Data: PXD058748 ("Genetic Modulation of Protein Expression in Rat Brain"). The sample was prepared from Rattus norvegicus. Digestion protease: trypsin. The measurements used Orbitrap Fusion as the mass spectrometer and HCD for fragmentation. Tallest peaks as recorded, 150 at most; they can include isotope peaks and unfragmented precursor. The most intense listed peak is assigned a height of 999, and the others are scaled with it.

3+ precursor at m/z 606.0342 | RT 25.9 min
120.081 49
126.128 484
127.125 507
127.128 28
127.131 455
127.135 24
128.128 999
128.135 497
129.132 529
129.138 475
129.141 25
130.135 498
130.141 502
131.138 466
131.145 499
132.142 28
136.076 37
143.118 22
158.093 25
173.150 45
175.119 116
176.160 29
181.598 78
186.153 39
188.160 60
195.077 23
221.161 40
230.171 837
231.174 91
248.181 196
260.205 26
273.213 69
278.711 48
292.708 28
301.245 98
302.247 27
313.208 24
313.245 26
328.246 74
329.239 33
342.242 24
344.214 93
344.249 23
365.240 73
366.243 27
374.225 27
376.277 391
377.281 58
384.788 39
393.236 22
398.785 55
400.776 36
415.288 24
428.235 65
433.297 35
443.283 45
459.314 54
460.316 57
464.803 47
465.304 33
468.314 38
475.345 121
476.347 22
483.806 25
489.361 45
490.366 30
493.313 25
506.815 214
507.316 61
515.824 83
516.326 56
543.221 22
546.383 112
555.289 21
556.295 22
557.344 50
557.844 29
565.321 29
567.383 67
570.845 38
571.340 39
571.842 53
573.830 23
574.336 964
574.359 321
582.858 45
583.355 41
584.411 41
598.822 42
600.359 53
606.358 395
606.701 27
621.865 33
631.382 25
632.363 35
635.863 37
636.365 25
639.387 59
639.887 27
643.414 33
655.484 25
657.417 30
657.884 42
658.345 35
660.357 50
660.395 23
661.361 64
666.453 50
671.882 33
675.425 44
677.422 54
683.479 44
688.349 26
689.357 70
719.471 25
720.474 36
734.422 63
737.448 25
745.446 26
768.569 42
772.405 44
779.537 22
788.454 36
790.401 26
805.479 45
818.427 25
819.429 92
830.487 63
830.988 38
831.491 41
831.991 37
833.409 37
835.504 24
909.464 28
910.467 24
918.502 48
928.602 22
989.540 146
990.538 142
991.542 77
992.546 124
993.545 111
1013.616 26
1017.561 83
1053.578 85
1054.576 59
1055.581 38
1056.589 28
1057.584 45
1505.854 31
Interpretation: [+229.1629]-RVVVLC[+57.0215]GQEAVK[+229.1629] (0.99)
PTMs: a TMT 6/10/11-plex tag on the N-terminus, carbamidomethylation on C6 and a TMT 6/10/11-plex tag on K12; Calculated mass: 1815.0806 Da; Share of listed intensity explained: 55%; Cleavages seen: 8 of 11; Neutral mass: 1815.081 Da; Order not fixed by the main ion series: R1-V3, C6-G7
Annotation: 376.277 = y1, 475.345 = y2, 546.383 = y3, 675.425 = y4, 584.411 = b3, 292.708 = b3 2+, 683.479 = b4, 342.242 = b4 2+, 398.785 = b5 2+, 1013.616 = b7, 571.340 = b8 2+, 635.863 = b9 2+, 657.417 = y4-H2O, 468.314 = b2-NH3, 567.383 = b3-NH3, 666.453 = b4-NH3, 779.537 = b5-NH3, 655.484 = a4, 600.359 = prec-NH3 3+, 230.171 = intact tag, 126.128 = reporter, 127.125 = reporter, 127.128 = reporter, 127.131 = reporter, 127.135 = reporter, 128.128 = reporter, 128.135 = reporter, 129.132 = reporter, 129.138 = reporter, 129.141 = reporter, 130.135 = reporter, 130.141 = reporter, 131.138 = reporter, 131.145 = reporter, 132.142 = reporter M+1, 231.174 = intact tag M+1, 377.281 = y1 M+1, 476.347 = y2 M+1, 571.842 = b8 2+ M+1, 636.365 = b9 2+ M+1